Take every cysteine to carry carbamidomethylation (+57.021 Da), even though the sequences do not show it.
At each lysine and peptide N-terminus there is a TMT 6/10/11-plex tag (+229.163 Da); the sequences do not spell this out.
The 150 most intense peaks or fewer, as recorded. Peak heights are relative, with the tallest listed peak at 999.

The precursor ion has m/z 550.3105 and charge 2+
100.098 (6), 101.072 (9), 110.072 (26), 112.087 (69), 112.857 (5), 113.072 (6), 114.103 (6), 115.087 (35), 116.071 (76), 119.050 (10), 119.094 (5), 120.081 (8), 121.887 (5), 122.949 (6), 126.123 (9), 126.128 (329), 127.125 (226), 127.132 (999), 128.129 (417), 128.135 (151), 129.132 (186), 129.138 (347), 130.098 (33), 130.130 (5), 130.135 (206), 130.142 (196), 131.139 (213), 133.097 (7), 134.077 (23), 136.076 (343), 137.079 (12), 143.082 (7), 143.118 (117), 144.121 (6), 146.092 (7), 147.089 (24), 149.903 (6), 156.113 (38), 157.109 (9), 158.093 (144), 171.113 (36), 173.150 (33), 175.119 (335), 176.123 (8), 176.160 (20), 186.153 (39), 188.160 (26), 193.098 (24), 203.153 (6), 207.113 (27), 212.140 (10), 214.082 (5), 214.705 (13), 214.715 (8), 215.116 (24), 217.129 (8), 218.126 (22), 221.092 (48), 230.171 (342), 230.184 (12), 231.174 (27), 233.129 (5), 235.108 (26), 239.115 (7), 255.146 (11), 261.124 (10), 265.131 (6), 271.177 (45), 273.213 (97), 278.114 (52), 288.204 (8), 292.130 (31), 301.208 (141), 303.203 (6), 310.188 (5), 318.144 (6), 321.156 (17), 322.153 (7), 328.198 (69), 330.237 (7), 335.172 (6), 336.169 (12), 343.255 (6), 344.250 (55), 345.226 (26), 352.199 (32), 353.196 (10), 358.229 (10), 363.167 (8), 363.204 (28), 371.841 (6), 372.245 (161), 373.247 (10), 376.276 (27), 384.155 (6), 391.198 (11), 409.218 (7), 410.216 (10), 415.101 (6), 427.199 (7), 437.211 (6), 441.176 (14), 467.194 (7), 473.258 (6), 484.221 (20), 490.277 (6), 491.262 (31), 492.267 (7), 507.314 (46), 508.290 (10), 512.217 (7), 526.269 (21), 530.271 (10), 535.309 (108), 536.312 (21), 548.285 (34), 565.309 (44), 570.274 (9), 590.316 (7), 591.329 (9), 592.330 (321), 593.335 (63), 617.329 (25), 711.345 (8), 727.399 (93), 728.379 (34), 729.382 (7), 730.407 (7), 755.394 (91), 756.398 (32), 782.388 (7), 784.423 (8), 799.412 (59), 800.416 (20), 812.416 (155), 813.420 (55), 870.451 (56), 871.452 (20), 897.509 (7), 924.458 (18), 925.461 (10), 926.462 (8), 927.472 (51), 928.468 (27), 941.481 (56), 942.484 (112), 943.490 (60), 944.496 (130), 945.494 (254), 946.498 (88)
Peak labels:
immonium R-NH3	112.087
reporter ion	126.123
reporter ion	126.128
reporter ion	127.125
reporter ion	127.132
reporter ion	128.129
reporter ion	128.135
reporter ion	129.132
reporter ion	129.138
reporter ion	130.130
reporter ion	130.135
reporter ion	130.142
reporter ion	131.139
immonium Y	136.076
immonium Y iso1	137.079
int GI-CO	143.118
int GI-CO iso1	144.121
y(1)-H2O	157.109
y(1)-NH3	158.093
int GI	171.113
y(1)	175.119
y(1) iso1	176.123
int YG-CO	193.098
int AY-CO	207.113
int YG	221.092
tag ion	230.171
tag ion iso1	231.174
int AY	235.108
y(2)-NH3	271.177
a(1)	273.213
int GYG	278.114
y(2)	288.204
int AYG	292.130
b(1)	301.208
y(3)-NH3	328.198
a(2)	344.250
y(3)	345.226
b(2)	372.245
b(2) iso1	373.247
int YGY	384.155
int GYGI	391.198
int YGYG	441.176
y(4)-H2O	490.277
y(4)-NH3	491.262
y(4)-NH3 iso1	492.267
a(3)	507.314
y(4)	508.290
b(3)	535.309
b(3) iso1	536.312
y(5)-NH3	548.285
y(5)	565.309
b(4)	592.330
b(4) iso1	593.335
y(6)-NH3	711.345
a(5)	727.399
y(6)	728.379
y(6) iso1	729.382
b(5)	755.394
b(5) iso1	756.398
y(7)-NH3	782.388
a(6)	784.423
y(7)	799.412
y(7) iso1	800.416
b(6)	812.416
b(6) iso1	813.420
First choice: AAYGYGIR
P(correct): 0.99
Intensity explained: 79%; Backbone bonds with an ion: 7 of 7; Observed mass: 1098.606 Da; Order not fixed by the main ion series: none

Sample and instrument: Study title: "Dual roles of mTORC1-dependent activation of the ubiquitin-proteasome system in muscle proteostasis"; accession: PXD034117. The biological source of the sample is Mus musculus. Experimental condition: material: skeletal muscle. Digestion enzyme: trypsin. Instrument: Q Exactive HF.